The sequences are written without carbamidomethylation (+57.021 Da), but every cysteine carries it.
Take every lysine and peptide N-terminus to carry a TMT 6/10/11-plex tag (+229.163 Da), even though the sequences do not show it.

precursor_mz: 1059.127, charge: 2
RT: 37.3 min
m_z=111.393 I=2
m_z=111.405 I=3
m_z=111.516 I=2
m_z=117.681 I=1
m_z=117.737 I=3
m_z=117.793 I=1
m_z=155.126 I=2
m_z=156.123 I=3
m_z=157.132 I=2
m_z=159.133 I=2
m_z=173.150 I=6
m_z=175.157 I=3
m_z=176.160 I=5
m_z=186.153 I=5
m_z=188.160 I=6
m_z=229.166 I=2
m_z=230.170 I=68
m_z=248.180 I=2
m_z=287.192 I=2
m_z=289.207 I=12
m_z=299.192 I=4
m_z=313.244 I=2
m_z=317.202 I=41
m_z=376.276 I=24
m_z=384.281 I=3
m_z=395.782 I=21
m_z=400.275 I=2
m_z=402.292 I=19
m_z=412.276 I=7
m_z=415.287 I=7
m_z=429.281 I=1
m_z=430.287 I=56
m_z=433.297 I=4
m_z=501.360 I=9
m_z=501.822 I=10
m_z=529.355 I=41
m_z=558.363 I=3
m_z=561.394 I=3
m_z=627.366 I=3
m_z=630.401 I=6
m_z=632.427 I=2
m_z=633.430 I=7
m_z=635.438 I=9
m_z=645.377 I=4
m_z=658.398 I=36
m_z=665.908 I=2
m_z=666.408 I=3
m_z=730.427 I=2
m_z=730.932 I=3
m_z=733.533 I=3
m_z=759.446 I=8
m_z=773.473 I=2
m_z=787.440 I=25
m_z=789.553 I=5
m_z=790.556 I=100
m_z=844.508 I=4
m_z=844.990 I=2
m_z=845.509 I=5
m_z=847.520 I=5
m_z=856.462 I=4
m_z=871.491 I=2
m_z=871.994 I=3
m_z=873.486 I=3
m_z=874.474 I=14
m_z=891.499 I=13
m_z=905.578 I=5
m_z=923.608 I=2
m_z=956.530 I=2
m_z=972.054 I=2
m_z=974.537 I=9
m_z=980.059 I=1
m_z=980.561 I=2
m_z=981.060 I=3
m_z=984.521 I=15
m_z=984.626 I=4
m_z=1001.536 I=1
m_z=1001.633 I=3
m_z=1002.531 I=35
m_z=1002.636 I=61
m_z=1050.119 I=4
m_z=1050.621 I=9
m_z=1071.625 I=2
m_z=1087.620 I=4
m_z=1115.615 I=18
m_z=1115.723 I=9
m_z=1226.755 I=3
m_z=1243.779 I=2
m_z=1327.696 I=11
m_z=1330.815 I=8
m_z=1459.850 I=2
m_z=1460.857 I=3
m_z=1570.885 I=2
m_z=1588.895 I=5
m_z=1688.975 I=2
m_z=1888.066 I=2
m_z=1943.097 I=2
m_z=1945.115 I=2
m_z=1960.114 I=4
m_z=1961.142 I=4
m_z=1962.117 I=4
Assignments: 376.276 y(1) +K; 733.533 y(2) +K; 790.556 y(3) +G; 905.578 y(4) +D; 1002.636 y(5) +P; 1115.723 y(6) +L; 558.363 y(6)^2+; 1243.779 y(7) +Q; 1330.815 y(8) +S; 665.908 y(8)^2+; 1459.850 y(9) +E; 730.427 y(9)^2+; 1588.895 y(10) +E; 317.202 b(1) +S; 430.287 b(2) +L; 529.355 b(3) +V; 658.398 b(4) +E; 787.440 b(5) +E; 874.474 b(6) +S; 1002.531 b(7) +Q; 1115.615 b(8) +L; 1327.696 b(10) +PD; 871.491 b(12)^2+ +GK; 984.626 y(5)-H2O; 1226.755 y(7)-NH3; 1570.885 y(10)-H2O; 412.276 b(2)-H2O; 856.462 b(6)-H2O; 984.521 b(7)-H2O; 289.207 a(1); 402.292 a(2); 501.360 a(3); 630.401 a(4); 759.446 a(5); 974.537 a(7); 1087.620 a(8); 1050.119 precursor-H2O^2+; 1050.621 precursor-NH3^2+; 415.287 int(GK); 627.366 int(PDGK); 230.170 whole tag; 666.408 y(8)^2+ 13C; 871.994 b(12)^2+ 13C; 1460.857 y(9) 13C
Candidate: SLVEESQLPDGKK (0.99)
Modifications: only the fixed ones
Intensity explained: 78%
Backbone bonds with an ion: 12 of 12
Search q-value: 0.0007
Protein's organism: Mus musculus
Precursor neutral mass: 2116.239 Da

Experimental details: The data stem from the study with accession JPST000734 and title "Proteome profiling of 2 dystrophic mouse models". Organism: Mus musculus. Recorded for this sample: strain: C57BL/6 background; material: tibialis anterior muscle; health: mixed: healthy and Duchenne muscular dystrophy models; time: 16 weeks of age; multiplexed genotypes: wild type, mdx, mdx52 (3 mice each); fraction: IEF fraction 63. The proteins were cleaved with trypsin. Tandem mass spectra were obtained on Q Exactive by means of HCD fragmentation.